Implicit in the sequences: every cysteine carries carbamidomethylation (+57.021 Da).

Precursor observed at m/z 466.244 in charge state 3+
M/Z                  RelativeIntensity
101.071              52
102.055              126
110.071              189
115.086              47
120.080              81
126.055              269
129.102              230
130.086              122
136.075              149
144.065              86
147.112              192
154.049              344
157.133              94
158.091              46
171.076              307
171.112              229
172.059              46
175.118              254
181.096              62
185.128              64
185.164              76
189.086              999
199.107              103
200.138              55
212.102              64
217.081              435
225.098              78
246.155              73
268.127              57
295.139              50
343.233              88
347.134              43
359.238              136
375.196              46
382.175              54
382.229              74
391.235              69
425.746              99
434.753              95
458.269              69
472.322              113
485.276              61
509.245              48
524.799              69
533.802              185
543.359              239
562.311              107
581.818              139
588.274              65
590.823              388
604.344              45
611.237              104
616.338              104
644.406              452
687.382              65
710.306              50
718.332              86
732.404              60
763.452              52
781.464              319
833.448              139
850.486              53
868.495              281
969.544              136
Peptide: SEGGPTSHTAILAR
Assignment confidence: confident, 99%
Share of listed intensity explained: 65%
Bonds covered: 12 of 13
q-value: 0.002
Termini: one end was not made by the enzyme
Peak labels:
- a2+, 189.09
- y6+, 644.41
- b2+, 217.08
- y12++, 590.82
- y7+, 781.46
- y8+, 868.50
- y1+, 175.12
- y5+, 543.36
- int. PT-CO, 171.11
- immonium H, 110.07
- y10++, 533.80
- y12-H2O++, 581.82
- y3+, 359.24
- y9+, 969.54
- immonium E, 102.06
- y4+, 472.32
- y11++, 562.31
- int. PT, 199.11
- y8-H2O++, 425.75
- y8++, 434.75
- int. AI-CO, 157.13
- int. SH, 225.10
- y7-H2O++, 382.23
- y2+, 246.16
- y10-H2O++, 524.80
- y7++, 391.24
- int. GGP, 212.10
- int. AI, 185.13
- int. PT-H2O, 181.10
- y9++, 485.28
- y8-H2O+, 850.49
- y7-H2O+, 763.45
- y1-NH3+, 158.09

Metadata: Calculus (<10 mg) decalcified with EDTA (Tryps-IN protocol); EDTA supernatant and washed pellet fractions digested with trypsin and Lys-C, C18 StageTip cleanup; LC-MS/MS on Orbitrap Q Exactive Plus. Sample conditions: organism: Homo sapiens; material: dental calculus (archaeological). Digestion of the proteins employed trypsin. Setup: Q Exactive Plus, HCD.